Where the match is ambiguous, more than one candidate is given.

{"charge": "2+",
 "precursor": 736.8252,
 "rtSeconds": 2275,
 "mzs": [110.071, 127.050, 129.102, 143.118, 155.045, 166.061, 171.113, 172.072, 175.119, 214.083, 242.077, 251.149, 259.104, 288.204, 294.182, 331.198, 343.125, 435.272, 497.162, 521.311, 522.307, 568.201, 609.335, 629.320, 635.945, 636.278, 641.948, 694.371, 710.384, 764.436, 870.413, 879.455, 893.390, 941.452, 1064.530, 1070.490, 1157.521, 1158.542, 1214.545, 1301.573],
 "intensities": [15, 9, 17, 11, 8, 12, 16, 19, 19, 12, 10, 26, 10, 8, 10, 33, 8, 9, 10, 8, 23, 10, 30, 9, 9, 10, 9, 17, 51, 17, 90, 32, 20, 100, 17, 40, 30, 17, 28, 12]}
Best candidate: GNSGSEAC[+57.0215]TSSFLR
Certainty: very high, 99%
Modifications: carbamidomethylation on C8; Error: -0.2 ppm; Explained intensity: 58%; Species: Homo sapiens
Annotation:
155.045	b2-NH3
172.072	b2
175.119	y1
242.077	b3-NH3
259.104	b3
288.204	y2
435.272	y3
522.307	y4
609.335	y5
710.384	y6
870.413	y7
941.452	y8
1070.490	y9
1157.521	y10
1214.545	y11
1301.573	y12

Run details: Organism of origin: Homo sapiens. Sample details: strain: U2OS; treatment: hydroxyurea; time: 24 h; extract: His10-SUMO-2 conjugate purification (denaturing). The protease here was trypsin. Ions fragmented via HCD.